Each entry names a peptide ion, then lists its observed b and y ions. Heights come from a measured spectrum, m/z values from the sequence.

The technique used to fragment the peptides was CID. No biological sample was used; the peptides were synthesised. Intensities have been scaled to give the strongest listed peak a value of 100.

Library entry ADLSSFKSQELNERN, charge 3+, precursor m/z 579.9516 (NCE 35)
187.071 2 b2+
266.627 1 y4++
289.162 2 y2+
300.155 7 b3+
323.169 3 y5++
375.195 1 b7++
387.187 6 b4+
418.204 5 y3+
451.720 1 y7++
474.219 4 b5+
482.740 2 b9++
495.236 2 y8++
532.247 18 y4+
547.262 4 b10++
559.283 11 y9++
603.804 6 b11++
621.288 2 b6+
632.818 28 y10++
645.331 7 y5+
660.825 3 b12++
676.334 63 y11++
719.850 100 y12++
725.346 3 b13++
749.383 2 b7+
774.374 4 y6+
776.392 50 y13++
803.397 11 b14++
833.905 5 y14++
836.415 1 b8+
902.433 1 y7+
964.473 1 b9+
989.465 1 y8+
1093.516 2 b10+
1117.560 1 y9+
1206.600 1 b11+

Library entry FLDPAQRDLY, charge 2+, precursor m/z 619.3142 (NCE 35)
182.081 2 y1+
261.160 15 b2+
295.165 3 y2+
347.680 1 y5++
376.187 30 b3+
383.198 1 y6++
410.192 1 y3+
414.722 2 b7++
431.725 11 y7++
472.235 7 b8++
473.239 1 b4+
489.238 16 y8++
528.777 100 b9++
544.277 3 b5+
545.780 2 y9++
566.293 5 y4+
672.335 5 b6+
694.352 4 y5+
765.389 2 y6+
828.436 3 b7+
862.442 64 y7+
943.463 10 b8+
977.469 42 y8+
1056.547 12 b9+
1090.553 1 y9+

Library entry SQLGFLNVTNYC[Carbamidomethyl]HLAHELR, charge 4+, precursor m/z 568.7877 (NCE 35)
175.119 1 y1+
185.440 1 y4+++
209.119 1 y5+++
209.126 1 y3++
216.098 61 b2+
277.656 2 y4++
288.203 5 y2+
292.500 1 y7+++
313.174 1 y5++
329.182 25 b3+
386.203 3 b4+
400.198 2 y9+++
417.246 1 y3+
438.212 8 y10+++
438.246 8 y7++
471.895 21 y11+++
504.917 13 y12+++
518.261 7 y8++
533.272 9 b5+
542.932 22 y13+++
554.305 5 y4+
580.626 37 y14+++
599.793 11 y9++
625.342 3 y5+
629.649 26 y15+++
646.356 5 b6+
656.814 41 y10++
662.316 4 b17+++
700.011 2 b18+++
707.338 100 y11++
729.037 4 y18+++
738.426 2 y6+
756.872 37 y12++
760.399 14 b7+
767.859 1 b13++
813.894 62 y13++
824.401 1 b14++
859.467 7 b8+
875.485 2 y7+
928.449 1 b16++
943.970 2 y15++
960.515 1 b9+
972.481 5 y16++
992.970 1 b17++
1029.023 1 y17++
1035.515 1 y8+
1049.512 1 b18++
1074.558 1 b10+
1237.621 1 b11+
1312.621 1 y10+